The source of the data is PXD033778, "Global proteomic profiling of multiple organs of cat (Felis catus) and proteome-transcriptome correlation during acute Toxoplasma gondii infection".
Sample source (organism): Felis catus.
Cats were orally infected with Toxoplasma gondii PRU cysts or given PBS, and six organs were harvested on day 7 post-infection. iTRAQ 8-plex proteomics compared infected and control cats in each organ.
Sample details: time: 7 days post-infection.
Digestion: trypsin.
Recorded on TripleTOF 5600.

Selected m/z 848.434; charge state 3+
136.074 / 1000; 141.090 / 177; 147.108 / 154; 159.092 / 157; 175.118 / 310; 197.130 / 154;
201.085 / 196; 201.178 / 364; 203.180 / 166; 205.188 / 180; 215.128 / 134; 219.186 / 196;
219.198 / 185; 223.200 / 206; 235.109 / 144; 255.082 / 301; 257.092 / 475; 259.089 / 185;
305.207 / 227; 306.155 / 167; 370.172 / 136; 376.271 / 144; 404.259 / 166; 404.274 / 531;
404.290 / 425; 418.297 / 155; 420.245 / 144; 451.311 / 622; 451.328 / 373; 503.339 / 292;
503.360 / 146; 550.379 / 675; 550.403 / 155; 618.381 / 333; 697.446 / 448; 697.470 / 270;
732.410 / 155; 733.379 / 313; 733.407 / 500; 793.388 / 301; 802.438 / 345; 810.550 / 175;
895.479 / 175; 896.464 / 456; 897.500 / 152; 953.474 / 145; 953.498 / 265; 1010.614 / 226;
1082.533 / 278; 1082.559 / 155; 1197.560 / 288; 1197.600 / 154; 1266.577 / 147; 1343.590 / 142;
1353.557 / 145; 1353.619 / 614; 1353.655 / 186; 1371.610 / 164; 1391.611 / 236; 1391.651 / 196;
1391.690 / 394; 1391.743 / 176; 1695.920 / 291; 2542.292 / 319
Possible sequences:
1) [iTRAQ8plex]-VVNDYGEDSSYAELFVK[iTRAQ8plex]: fairly confident, 90%
Mods: an iTRAQ 8-plex tag on the N-terminus and an iTRAQ 8-plex tag on K17; Formula: C101[13C]14H175N25[15N]2O37; Bond coverage: 8 of 16; Protein: Titin (TTN, A0ABI8A553); Organism: Felis catus; Order not shown by the fragments: N3-D4, G6-Y11, A12-L14
Matched peaks:
136.074 / 1000 imm(Y); 141.090 / 177 none; 147.108 / 154 none; 159.092 / 157 none; 175.118 / 310 none; 197.130 / 154 none;
201.085 / 196 none; 201.178 / 364 none; 203.180 / 166 none; 205.188 / 180 none; 215.128 / 134 none; 219.186 / 196 none;
219.198 / 185 none; 223.200 / 206 none; 235.109 / 144 none; 255.082 / 301 none; 257.092 / 475 none; 259.089 / 185 none;
305.207 / 227 whole tag; 306.155 / 167 none; 370.172 / 136 none; 376.271 / 144 none; 404.259 / 166 none; 404.274 / 531 b(1);
404.290 / 425 none; 418.297 / 155 none; 420.245 / 144 none; 451.311 / 622 y(1); 451.328 / 373 none; 503.339 / 292 b(2);
503.360 / 146 none; 550.379 / 675 y(2); 550.403 / 155 none; 618.381 / 333 none; 697.446 / 448 y(3); 697.470 / 270 none;
732.410 / 155 b(4); 733.379 / 313 none; 733.407 / 500 none; 793.388 / 301 none; 802.438 / 345 none; 810.550 / 175 none;
895.479 / 175 b(5); 896.464 / 456 none; 897.500 / 152 none; 953.474 / 145 none; 953.498 / 265 none; 1010.614 / 226 y(6);
1082.533 / 278 none; 1082.559 / 155 none; 1197.560 / 288 none; 1197.600 / 154 none; 1266.577 / 147 b(9)-17; 1343.590 / 142 none;
1353.557 / 145 none; 1353.619 / 614 b(10)-17; 1353.655 / 186 none; 1371.610 / 164 none; 1391.611 / 236 none; 1391.651 / 196 none;
1391.690 / 394 none; 1391.743 / 176 none; 1695.920 / 291 none; 2542.292 / 319 none